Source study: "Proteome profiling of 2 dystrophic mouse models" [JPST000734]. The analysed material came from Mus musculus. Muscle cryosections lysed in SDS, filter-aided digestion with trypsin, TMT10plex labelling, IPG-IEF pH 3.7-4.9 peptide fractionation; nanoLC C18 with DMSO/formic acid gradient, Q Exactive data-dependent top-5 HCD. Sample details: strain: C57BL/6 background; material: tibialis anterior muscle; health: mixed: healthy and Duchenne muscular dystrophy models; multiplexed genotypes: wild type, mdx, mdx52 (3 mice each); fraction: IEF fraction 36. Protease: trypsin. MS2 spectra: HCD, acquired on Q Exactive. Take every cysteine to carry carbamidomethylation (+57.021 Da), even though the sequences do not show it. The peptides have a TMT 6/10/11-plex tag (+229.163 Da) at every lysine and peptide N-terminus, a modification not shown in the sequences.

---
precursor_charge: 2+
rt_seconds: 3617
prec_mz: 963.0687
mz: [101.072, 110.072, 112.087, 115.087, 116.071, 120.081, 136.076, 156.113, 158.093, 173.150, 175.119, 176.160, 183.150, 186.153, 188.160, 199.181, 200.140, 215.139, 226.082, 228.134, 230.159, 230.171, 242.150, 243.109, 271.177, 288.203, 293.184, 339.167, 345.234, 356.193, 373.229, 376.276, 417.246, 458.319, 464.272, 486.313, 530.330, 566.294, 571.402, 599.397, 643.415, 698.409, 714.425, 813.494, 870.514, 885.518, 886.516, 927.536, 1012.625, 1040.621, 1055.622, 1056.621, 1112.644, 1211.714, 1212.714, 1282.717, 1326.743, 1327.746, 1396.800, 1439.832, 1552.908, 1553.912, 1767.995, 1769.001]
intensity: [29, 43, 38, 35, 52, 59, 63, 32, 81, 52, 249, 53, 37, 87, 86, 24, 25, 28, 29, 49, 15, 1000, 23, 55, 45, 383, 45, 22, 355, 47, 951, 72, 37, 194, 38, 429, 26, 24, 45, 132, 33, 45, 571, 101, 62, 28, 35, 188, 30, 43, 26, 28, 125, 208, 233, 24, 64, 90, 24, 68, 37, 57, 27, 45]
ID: E[Methyl]IIDVGGIQNLIELR (fairly high)
Mods: methylation on E1
Precursor error: +1.7 ppm
Intensity explained: 85%
Source protein: Ankyrin repeat domain-containing protein 2 (Ankrd2, Q9WV06)
Organism: Mus musculus
Residues whose order the peaks leave open: Q9-N10
Peak labels:
* 101.072 = imm. Q
* 112.087 = imm. R-NH3
* 158.093 = y1-NH3
* 175.119 = y1
* 200.140 = int(NL-CO)
* 228.134 = int(NL)
* 230.171 = cleaved tag
* 242.150 = int(IQ)
* 243.109 = int(QN)
* 271.177 = y2-NH3
* 288.203 = y2
* 345.234 = a1
* 356.193 = int(IQN)
* 373.229 = b1
* 417.246 = y3
* 458.319 = a2
* 486.313 = b2
* 530.330 = y4
* 571.402 = a3
* 599.397 = b3
* 643.415 = y5
* 714.425 = b4
* 813.494 = b5
* 870.514 = b6
* 885.518 = y7
* 927.536 = b7
* 1012.625 = a8
* 1040.621 = b8
* 1055.622 = y9
* 1056.621 = y9 M+1
* 1112.644 = y10
* 1211.714 = y11
* 1212.714 = y11 M+1
* 1282.717 = b10
* 1326.743 = y12
* 1327.746 = y12 M+1
* 1439.832 = y13
* 1552.908 = y14
* 1553.912 = y14 M+1